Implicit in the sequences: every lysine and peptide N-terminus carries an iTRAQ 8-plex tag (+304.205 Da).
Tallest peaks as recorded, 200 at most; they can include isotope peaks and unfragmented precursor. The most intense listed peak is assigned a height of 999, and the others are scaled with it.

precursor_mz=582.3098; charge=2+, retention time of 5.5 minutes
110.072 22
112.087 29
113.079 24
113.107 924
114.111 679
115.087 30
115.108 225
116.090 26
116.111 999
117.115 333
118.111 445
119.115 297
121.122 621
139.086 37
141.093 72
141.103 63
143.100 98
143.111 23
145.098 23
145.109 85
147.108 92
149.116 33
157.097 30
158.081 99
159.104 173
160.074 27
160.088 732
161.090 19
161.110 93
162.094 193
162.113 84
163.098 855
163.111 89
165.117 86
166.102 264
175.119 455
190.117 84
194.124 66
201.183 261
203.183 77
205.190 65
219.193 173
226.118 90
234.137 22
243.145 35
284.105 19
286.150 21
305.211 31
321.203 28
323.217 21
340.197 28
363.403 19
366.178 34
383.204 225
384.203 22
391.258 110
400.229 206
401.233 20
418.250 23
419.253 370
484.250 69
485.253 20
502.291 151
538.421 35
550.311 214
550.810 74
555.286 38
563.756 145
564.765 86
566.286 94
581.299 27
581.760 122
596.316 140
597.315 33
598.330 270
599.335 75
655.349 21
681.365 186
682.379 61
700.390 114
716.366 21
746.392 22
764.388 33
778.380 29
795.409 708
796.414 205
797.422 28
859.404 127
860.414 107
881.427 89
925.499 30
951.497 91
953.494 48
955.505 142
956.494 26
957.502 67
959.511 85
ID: NM(ox)PTPQR
Probability: 95%
Alternative assignments: none close
Mods: oxidation on M2 | Theoretical neutral mass: 1162.6071 Da | Error: -1.8 ppm | Explained intensity: 51% | Cleavages seen: 4 of 6 | Protein match: Microtubule-associated protein RP/EB family member 3 (A0A3Q1HUN0) | Protein positions: 153-159 | Protein's organism: Acanthochromis polyacanthus | Residues whose order the peaks leave open: P3-T4, P5-Q6
Fragment matches: 175.119 is y1 +R, 400.229 is y3 +PQ, 598.330 is y5 +PT, 419.253 is b1 +N, 566.286 is b2 +M(ox), 764.388 is b4 +PT, 286.150 is y2-17, 383.204 is y3-17, 484.250 is y4-17, 681.365 is y6-64, 502.291 is b2-64, 700.390 is b4-64, 925.499 is b6-64, 391.258 is a1, 550.311 is precursor-64^2, 112.087 is Imm-R-17, 305.211 is whole tag, 113.107 is reporter, 114.111 is reporter, 115.108 is reporter, 116.111 is reporter, 117.115 is reporter, 118.111 is reporter, 119.115 is reporter, 121.122 is reporter, 401.233 is y3 13C, 485.253 is y4-17 13C, 550.810 is precursor-64^2 13C, 599.335 is y5 13C

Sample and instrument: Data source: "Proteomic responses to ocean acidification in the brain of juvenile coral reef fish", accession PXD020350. Source organism: Acanthochromis polyacanthus. Sample conditions: material: whole brain; time: juvenile, 5 weeks old; extract: protein, tryptic peptides, SCX fractionated; mixed channels: control and elevated CO2 (short-term, long-term, inter-generational) for sensitive and tolerant parental phenotypes. The digest was prepared with trypsin. Spectra were acquired on Q Exactive HF.